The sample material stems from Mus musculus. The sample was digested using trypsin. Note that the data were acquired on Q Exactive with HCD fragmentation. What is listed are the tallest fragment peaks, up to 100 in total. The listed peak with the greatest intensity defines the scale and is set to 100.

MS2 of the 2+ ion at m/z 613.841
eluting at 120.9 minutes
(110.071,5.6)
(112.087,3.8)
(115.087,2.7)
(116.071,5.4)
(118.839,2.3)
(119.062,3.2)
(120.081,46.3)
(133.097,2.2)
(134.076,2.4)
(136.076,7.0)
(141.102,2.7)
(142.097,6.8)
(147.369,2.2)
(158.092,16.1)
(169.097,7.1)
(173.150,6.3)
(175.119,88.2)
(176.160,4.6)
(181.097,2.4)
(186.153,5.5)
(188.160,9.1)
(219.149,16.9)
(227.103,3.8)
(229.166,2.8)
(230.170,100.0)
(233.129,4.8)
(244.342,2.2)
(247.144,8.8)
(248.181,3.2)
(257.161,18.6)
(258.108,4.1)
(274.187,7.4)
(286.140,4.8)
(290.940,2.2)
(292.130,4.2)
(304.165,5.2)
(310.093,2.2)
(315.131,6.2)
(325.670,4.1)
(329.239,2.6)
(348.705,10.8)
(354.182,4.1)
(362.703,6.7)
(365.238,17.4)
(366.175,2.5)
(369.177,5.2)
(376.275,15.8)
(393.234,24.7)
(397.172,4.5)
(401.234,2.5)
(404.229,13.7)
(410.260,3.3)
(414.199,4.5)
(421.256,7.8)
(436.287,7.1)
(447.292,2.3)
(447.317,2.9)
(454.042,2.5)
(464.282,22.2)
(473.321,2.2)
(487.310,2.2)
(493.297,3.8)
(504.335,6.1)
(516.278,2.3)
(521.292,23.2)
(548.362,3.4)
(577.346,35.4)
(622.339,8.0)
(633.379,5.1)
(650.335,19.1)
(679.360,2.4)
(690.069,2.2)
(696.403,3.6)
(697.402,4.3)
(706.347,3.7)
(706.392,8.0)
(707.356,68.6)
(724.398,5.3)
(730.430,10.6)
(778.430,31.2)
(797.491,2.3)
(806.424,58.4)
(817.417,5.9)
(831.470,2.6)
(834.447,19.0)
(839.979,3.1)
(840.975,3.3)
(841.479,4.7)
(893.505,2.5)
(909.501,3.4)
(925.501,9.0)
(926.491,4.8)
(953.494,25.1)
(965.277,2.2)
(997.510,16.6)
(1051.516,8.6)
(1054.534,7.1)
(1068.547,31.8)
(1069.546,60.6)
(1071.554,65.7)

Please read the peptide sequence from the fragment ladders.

Precursor record: m/z 613.841 | charge 2+ | neutral mass 1225.667 Da.

Reading the y ions from the C-terminus, with water plus a proton (19.018) as the start:
y1 175.119: +156.101 = R
y2 274.187: +99.068 = V
y3 421.256: +147.069 = F
y(n) 577.346: +156.090 = a gap, perhaps R, or G + V
y(n) 706.392: +129.046 = E
y(n) 834.447: +128.055 = Q
The whole peptide (MH+) lies 392.23 above the last y ion, matching Y with the terminal +229.16

The b-ion series, read from the N-terminus, with a start of 1.007 (one proton):
b1 393.234: +392.227 = Y with the terminal +229.16
b2 521.292: +128.058 = Q
b3 650.335: +129.043 = E
b4 707.356: +57.021 = G
b5 806.424: +99.068 = V
b6 953.494: +147.070 = F
Final b -> MH+ less water: 255.17 = a gap, perhaps R + V

Matched to [TMT6plex]-YQEGVFVR, 1225.666 Da calc.

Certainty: firm, 99%
Identified fragments:
m/z 112.087: imm R-NH3
m/z 120.081: imm F
m/z 136.076: imm Y
m/z 158.092: y1-NH3
m/z 175.119: y1
m/z 219.149: int VF-CO
m/z 230.170: tag ion
m/z 247.144: int VF
m/z 257.161: y2-NH3
m/z 258.108: int QE
m/z 274.187: y2
m/z 286.140: int EGV
m/z 304.165: int GVF
m/z 315.131: int QEG
m/z 365.238: a1
m/z 393.234: b1
m/z 404.229: y3-NH3
m/z 414.199: int QEGV
m/z 421.256: y3
m/z 493.297: a2
m/z 521.292: b2
m/z 577.346: y5
m/z 622.339: a3
m/z 650.335: b3
m/z 679.360: a4
m/z 706.392: y6
m/z 707.356: b4
m/z 778.430: a5
m/z 806.424: b5
m/z 817.417: y7-NH3
m/z 834.447: y7
m/z 925.501: a6
m/z 926.491: a6 isotope
m/z 953.494: b6
Probable second peptide in the scan: [TMT6plex]-PHPYPALTPEQK[TMT6plex], charge 3, m/z 612.69; its peaks: y1 376.275, b2 464.282, y2 504.335, y3 633.379, b4 724.398, y4 730.430, y5 831.470